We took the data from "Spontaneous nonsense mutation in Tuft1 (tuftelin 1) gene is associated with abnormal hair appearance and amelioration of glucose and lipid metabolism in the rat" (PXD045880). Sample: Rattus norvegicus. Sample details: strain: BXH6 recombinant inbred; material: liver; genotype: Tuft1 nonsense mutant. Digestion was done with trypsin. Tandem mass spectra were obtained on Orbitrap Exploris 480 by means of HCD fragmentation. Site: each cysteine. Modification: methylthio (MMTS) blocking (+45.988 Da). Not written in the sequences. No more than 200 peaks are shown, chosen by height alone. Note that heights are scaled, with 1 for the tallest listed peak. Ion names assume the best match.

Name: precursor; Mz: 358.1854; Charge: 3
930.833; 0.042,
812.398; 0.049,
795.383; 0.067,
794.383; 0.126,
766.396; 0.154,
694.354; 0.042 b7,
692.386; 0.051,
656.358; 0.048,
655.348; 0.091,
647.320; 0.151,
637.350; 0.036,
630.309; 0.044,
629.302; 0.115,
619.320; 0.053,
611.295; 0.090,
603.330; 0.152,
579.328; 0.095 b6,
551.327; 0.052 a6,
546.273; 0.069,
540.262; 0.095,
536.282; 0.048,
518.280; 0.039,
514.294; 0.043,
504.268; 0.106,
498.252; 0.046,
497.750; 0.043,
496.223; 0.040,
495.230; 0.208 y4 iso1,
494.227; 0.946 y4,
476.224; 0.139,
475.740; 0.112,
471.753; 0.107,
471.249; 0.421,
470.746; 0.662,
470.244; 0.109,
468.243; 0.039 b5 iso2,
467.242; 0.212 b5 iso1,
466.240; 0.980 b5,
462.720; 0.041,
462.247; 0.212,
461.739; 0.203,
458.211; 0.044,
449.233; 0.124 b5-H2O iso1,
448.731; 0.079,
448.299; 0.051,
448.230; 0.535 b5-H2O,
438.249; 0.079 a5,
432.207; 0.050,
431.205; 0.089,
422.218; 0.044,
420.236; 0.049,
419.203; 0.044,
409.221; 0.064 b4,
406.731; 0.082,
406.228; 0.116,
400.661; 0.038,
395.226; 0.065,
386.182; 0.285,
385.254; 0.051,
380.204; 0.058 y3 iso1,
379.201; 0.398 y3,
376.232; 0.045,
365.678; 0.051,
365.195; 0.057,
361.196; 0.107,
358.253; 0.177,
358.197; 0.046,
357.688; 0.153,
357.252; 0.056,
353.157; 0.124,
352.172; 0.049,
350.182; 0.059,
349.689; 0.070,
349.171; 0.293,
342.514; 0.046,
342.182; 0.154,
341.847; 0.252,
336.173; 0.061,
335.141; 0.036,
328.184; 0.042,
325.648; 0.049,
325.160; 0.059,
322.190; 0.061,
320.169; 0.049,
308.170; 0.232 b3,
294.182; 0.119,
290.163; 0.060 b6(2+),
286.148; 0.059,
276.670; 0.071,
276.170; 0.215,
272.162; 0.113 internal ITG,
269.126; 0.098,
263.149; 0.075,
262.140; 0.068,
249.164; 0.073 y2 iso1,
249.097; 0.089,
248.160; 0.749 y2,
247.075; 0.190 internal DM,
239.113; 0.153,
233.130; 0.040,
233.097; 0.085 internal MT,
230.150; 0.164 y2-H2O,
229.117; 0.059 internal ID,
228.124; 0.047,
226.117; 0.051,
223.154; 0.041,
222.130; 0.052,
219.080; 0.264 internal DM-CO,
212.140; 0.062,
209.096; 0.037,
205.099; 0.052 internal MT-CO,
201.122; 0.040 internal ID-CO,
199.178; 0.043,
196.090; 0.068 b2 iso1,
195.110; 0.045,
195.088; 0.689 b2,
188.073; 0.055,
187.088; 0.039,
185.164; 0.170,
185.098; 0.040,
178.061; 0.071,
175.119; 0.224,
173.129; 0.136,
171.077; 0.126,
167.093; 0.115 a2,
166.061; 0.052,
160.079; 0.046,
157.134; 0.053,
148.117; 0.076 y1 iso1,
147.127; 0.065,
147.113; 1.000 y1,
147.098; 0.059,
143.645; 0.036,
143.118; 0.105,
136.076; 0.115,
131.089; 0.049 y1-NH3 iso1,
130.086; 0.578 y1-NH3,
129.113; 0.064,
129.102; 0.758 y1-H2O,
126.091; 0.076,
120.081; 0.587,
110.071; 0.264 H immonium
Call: GHITGIDMTK (0.99)
Precursor error: -3.6 ppm
Taxon: Rattus norvegicus
Observed mass: 1071.534 Da
Stretches of unproven order: G1-H2